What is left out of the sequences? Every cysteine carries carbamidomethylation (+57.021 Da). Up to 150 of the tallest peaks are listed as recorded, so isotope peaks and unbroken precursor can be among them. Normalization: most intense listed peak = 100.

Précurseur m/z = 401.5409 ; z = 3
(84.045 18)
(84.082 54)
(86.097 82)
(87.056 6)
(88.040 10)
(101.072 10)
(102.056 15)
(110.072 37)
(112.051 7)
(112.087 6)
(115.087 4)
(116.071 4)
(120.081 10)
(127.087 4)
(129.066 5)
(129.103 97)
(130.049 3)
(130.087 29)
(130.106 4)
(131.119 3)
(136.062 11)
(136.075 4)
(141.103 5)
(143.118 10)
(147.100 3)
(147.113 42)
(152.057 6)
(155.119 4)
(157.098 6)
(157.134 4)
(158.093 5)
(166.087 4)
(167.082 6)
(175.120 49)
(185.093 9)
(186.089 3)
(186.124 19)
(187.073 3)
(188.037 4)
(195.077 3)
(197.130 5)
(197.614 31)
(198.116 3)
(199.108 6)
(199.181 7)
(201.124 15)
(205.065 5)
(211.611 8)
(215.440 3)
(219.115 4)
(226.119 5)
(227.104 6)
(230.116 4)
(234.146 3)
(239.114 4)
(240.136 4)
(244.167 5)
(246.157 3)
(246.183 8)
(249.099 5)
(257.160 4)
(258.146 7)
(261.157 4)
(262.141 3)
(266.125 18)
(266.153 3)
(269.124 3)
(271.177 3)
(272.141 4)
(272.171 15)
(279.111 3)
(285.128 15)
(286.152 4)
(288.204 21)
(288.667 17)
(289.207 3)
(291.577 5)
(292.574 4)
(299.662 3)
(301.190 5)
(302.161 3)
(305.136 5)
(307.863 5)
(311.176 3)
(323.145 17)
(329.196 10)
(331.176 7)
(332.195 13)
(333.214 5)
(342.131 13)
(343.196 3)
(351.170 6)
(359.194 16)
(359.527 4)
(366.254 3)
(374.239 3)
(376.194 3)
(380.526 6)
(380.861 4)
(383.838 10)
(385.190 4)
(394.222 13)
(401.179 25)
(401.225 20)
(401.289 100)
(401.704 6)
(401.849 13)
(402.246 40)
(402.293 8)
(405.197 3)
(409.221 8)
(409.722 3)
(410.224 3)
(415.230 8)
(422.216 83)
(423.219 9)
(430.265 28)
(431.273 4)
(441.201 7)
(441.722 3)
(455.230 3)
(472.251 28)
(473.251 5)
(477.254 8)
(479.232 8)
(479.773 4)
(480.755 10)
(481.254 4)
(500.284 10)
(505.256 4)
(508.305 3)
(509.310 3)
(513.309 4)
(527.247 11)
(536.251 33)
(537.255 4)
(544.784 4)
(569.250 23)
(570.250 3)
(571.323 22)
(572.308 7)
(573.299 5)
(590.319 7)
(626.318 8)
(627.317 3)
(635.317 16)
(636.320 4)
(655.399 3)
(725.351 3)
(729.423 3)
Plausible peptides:
* GKPEDVM[Oxidation]PSVK (prob. 90%)
Mods: oxidation on M7 | Elemental formula: C51H87N13O18S | Precursor error: -0.3 ppm | Cleavages seen: 8 of 10 | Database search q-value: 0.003 | Taxon: Homo sapiens | Order taken from the database: P3-D5
Peaks accounted for: y1 +K at 147.113 | y2 +V at 246.183 | y3 +S at 333.214 | y4 +P at 430.265 | y10++ at 573.299 | b2 +GK at 186.124 | b5 +PED at 527.247 | b6 +V at 626.318 | y1-H2O at 129.103 | y1-NH3 at 130.087 | y5-CH4SO at 513.309 | b3-NH3 at 266.153 | Imm-E-H2O at 84.045 | Imm-K-NH3 at 84.082 | Imm-D at 88.040 | Imm-E at 102.056 | y1-H2O isotope at 130.106 | b6 isotope at 627.317

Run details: Biological source: Homo sapiens. Recorded for this sample: treatment: vehicle (DMSO); time: 7 h; method: label-free. Cleaved with trypsin. The fragmentation method was HCD.